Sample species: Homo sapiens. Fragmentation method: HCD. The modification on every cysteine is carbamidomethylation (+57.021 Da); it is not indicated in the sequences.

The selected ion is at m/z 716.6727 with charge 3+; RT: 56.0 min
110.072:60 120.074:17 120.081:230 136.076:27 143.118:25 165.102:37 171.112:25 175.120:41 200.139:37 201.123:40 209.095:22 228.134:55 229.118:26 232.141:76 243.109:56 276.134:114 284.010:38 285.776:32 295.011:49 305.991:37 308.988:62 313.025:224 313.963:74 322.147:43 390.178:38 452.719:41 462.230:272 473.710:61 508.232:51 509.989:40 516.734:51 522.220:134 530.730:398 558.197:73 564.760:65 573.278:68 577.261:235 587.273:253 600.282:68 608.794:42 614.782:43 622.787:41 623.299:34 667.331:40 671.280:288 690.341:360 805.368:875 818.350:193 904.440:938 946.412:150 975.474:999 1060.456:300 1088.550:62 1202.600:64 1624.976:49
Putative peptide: SAHM[+15.9949]DIFQNLAVDLDTEGR (secure)
Modified residues: oxidation on M4
Molecular formula: C90H142N26O33S
Calculated mass: 2146.9953 Da
Error: +0.4 ppm
Source protein: CCR4-NOT transcription complex subunit 1 (CNOT1, A5YKK6)
Measured neutral mass: 2146.996 Da
Ions assigned: 110.072 H immonium, 120.081 F immonium, 143.118 internal AV-CO, 171.112 internal AV, 175.120 y1, 200.139 internal NL-CO, 201.123 internal DI-CO, 228.134 internal NL, 229.118 internal DI, 232.141 y2, 243.109 internal QN, 276.134 internal FQ, 390.178 internal FQN, 452.719 y8++, 462.230 y4, 473.710 b8++, 522.220 b9-NH3++, 530.730 b9++, 558.197 b5, 577.261 y5, 587.273 b10++, 622.787 b11++, 671.280 b6, 690.341 y6, 805.368 y7, 818.350 b7, 904.440 y8, 946.412 b8, 975.474 y9, 1060.456 b9, 1088.550 y10, 1202.600 y11